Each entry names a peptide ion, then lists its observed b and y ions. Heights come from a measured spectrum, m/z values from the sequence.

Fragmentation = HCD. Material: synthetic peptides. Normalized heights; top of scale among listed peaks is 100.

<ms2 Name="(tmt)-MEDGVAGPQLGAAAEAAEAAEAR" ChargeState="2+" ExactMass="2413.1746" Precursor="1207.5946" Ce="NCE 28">
<productMz>175.119 246.156 361.211 490.253 517.273 605.280 646.315 662.302 761.370 788.390 832.407 889.429 988.469 1059.506 1114.540 1187.565 1227.624 1300.649 1525.760 1582.782 1653.819 1809.909</productMz>
<int>9 24 10 11 15 100 8 11 41 12 31 26 6 11 7 27 13 9 14 23 19 18</int>
<label>"y1" "y2" "b1" "b2" "y5" "b3" "y6" "b4" "b5" "y8" "b6" "b7" "y10" "y11" "b9" "y13" "b10" "y14" "y16" "y17" "y18" "y20"</label>
</ms2>

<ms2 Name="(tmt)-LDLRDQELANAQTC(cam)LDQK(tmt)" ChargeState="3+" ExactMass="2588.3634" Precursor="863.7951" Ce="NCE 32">
<productMz>343.254 364.237 376.276 421.750 446.742 458.281 485.780 497.265 504.334 550.301 561.295 571.365 606.843 619.361 642.361 699.383 732.445 734.901 798.931 842.493 849.455 892.476 929.470 986.012 993.524 1043.526 1066.552 1099.594 1107.555 1121.582 1124.065 1192.619 1212.679 1283.716 1306.662 1377.699 1397.759</productMz>
<int>9 3 39 41 5 74 4 3 100 26 4 3 17 51 19 49 26 41 63 22 36 34 11 6 33 41 34 5 5 10 3 5 5 5 4 3 3</int>
<label>"b1" "b4^2" "y1" "b5^2" "y5^2" "b2" "b6^2" "y6^2" "y2" "b7^2" "y7^2" "b3" "b8^2" "y3" "b9^2" "b10^2" "y4" "b11^2" "b12^2" "b5" "b13^2" "y5" "b14^2" "b15^2" "y6" "b16^2" "y16^2" "b7" "b17^2" "y7" "y17^2" "y8" "b8" "b9" "y9" "y10" "b10"</label>
</ms2>

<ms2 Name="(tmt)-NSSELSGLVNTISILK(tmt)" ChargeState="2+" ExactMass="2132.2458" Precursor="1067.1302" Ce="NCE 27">
<productMz>344.213 376.276 431.245 489.360 518.277 602.444 647.320 689.476 760.404 802.560 847.436 903.608 904.457 1017.651 1116.610 1229.803 1286.824 1331.700 1373.857 1444.785 1486.941 1531.817 1644.901 1703.015 1757.985</productMz>
<int>21 100 18 59 12 19 45 66 50 14 32 17 17 32 40 10 21 9 26 13 10 9 8 5 8</int>
<label>"b1" "y1" "b2" "y2" "b3" "y3" "b4" "y4" "b5" "y5" "b6" "y6" "b7" "y7" "b9" "y9" "y10" "b11" "y11" "b12" "y12" "b13" "b14" "y14" "b15"</label>
</ms2>

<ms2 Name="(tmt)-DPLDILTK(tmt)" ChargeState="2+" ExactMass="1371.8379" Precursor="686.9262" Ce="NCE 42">
<productMz>345.197 376.276 442.250 477.323 555.334 590.407 670.361 703.492 783.445 818.518 896.529 931.603 997.577 1028.655</productMz>
<int>100 28 6 25 6 17 43 15 9 6 4 2 1 13</int>
<label>"b1" "y1" "b2" "y2" "b3" "y3" "b4" "y4" "b5" "y5" "b6" "y6" "b7" "y7"</label>
</ms2>

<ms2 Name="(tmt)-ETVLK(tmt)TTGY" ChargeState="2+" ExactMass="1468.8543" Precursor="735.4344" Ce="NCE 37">
<productMz>182.081 239.103 359.213 460.260 515.339 559.329 565.863 616.387 644.897 672.413 798.456 911.540 1010.608 1029.671 1111.656</productMz>
<int>4 4 70 82 52 100 37 32 26 92 55 44 19 5 38</int>
<label>"y1" "y2" "b1" "b2" "b5^2" "b3" "b6^2" "b7^2" "b8^2" "b4" "y5" "y6" "y7" "b5" "y8"</label>
</ms2>

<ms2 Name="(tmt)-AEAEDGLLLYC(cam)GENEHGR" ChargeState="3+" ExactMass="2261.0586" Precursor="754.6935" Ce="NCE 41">
<productMz>175.119 232.140 301.207 369.199 371.167 399.678 430.250 479.693 498.242 501.287 561.225 612.285 630.330 741.327 745.357 798.349 802.378 915.462 958.380 1028.546 1121.443 1141.630 1234.527 1347.611</productMz>
<int>17 9 15 18 1 2 15 2 3 16 2 10 18 2 36 20 100 58 23 17 21 2 10 2</int>
<label>"y1" "y2" "b1" "y3" "y6^2" "y7^2" "b2" "y8^2" "y4" "b3" "y9^2" "y5" "b4" "y6" "b5" "y7" "b6" "b7" "y8" "b8" "y9" "b9" "y10" "y11"</label>
</ms2>

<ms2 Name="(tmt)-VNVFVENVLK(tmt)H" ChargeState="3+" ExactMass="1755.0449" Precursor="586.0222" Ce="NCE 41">
<productMz>156.077 257.171 313.713 329.239 363.247 420.269 443.282 513.335 542.350 626.419 689.418 725.487 788.487 800.995 839.530 917.529 968.573 1031.572 1067.641 1130.641 1243.725</productMz>
<int>65 11 10 15 5 3 41 51 100 33 86 8 34 3 8 25 6 20 2 4 2</int>
<label>"y1" "y2^2" "y3^2" "b1" "y4^2" "y5^2" "b2" "y2" "b3" "y3" "b4" "y4" "b5" "b10^2" "y5" "b6" "y6" "b7" "y7" "b8" "b9"</label>
</ms2>

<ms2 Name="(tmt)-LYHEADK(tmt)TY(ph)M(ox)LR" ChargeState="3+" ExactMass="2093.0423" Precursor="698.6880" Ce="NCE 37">
<productMz>175.119 288.203 322.192 343.254 386.713 422.232 435.238 479.745 506.318 568.790 626.304 643.377 658.374 661.823 708.898 726.344 772.419 794.873 830.413 843.456 876.405 958.483 960.473</productMz>
<int>100 22 20 91 27 8 2 10 71 39 2 41 25 19 14 4 35 8 10 13 9 52 12</int>
<label>"y1" "y2" "b3^2" "b1" "b4^2" "b5^2" "y3" "b6^2" "b2" "y6^2" "y7^2" "b3" "b7^2" "y8^2" "b8^2" "y9^2" "b4" "y10^2" "b9^2" "b5" "y11^2" "b6" "b11^2"</label>
</ms2>